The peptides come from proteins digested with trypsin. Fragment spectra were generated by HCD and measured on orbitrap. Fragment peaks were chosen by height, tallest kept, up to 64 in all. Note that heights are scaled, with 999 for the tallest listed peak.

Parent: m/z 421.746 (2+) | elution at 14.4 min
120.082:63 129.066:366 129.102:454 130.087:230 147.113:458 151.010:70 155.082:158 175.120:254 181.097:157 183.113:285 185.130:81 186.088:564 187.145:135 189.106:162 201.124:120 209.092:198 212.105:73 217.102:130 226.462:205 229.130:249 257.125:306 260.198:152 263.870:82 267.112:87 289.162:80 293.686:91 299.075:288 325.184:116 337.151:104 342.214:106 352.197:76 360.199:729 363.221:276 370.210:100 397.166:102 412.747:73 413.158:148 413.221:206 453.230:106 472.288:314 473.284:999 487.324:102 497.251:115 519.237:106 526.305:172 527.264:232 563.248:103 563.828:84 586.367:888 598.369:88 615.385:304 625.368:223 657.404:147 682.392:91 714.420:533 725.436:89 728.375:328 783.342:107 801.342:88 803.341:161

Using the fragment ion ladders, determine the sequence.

For precursor m/z 421.746 and charge 2+: neutral mass 841.477 Da.

y ions in order from the C-terminus, measured from water plus a proton (19.018):
y1 175.120: +156.102 = R
y2 289.162: +114.042 = N
y3 360.199: +71.037 = A
y4 473.284: +113.085 = L/I
y5 586.367: +113.083 = L/I
y6 657.404: +71.037 = A
y7 714.420: +57.016 = G
Last y ion to MH+: 128.06 = a mass that would fit Q, or A + G

Reading from the N-terminal end, the b series starts at a proton (1.007):
b? 129.066: +128.059 = a mass that would fit Q, or A + G
b? 186.088: +57.022 = G
b? 257.125: +71.037 = A
b? 370.210: +113.085 = L/I

Result: (128.059 Da)GALLANR, incomplete where a mass is shown. L stands for leucine or isoleucine, which have the same mass.

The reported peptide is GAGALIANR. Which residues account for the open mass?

GA accounts for the 128.059 gap (calc. 128.059).
Whole peptide: calculated 841.477 Da, measured 841.477.

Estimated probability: 99%
Peaks accounted for: 175.120 = y1 +R, 289.162 = y2 +N, 360.199 = y3 +A, 473.284 = y4 +I, 586.367 = y5 +L, 293.686 = y5^2, 657.404 = y6 +A, 714.420 = y7 +G, 129.066 = b2 +GA, 186.088 = b3 +G, 257.125 = b4 +A, 370.210 = b5 +L, 352.197 = b5-18, 229.130 = a4, 342.214 = a5, 185.130 = int(AL)